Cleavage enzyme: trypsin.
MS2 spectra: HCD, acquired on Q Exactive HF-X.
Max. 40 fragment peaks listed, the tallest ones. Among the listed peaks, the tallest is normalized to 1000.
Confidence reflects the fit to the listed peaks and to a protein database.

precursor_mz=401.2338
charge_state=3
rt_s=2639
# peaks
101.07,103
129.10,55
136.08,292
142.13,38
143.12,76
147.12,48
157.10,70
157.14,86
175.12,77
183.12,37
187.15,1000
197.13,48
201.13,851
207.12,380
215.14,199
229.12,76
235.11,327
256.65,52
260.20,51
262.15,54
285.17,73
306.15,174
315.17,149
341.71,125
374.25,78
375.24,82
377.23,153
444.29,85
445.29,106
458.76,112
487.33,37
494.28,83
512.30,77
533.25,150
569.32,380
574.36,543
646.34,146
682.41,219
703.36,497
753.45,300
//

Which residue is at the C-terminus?
Arginine, i.e. R.

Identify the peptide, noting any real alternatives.
TLAYALGHLSR - 99%

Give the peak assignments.
175.12 (y1); 262.15 (y2); 375.24 (y3); 512.30 (y4); 256.65 (y4²⁺); 569.32 (y5); 285.17 (y5²⁺); 682.41 (y6); 341.71 (y6²⁺); 753.45 (y7); 377.23 (y7²⁺); 458.76 (y8²⁺); 494.28 (y9²⁺); 215.14 (b2); 197.13 (b2-H2O); 187.15 (a2); 183.12 (LS-H2O internal); 201.13 (LS internal); 207.12 (AY-CO internal); 235.11 (AY internal); 306.15 (AYA internal); 136.08 (imm. Y)

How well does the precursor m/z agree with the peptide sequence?
Error in ppm: +15.0 (calculated m/z 401.2278).

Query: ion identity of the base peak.
m/z 187.15: a2, the first 2 residues (TL), charge 1+, minus CO.

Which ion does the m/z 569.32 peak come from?
The identity of the m/z 569.32 peak is y5: the last 5 residues (GHLSR), charge 1+.

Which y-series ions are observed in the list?
y1, y2, y3, y4, y5, y6, y7, y8 and y9.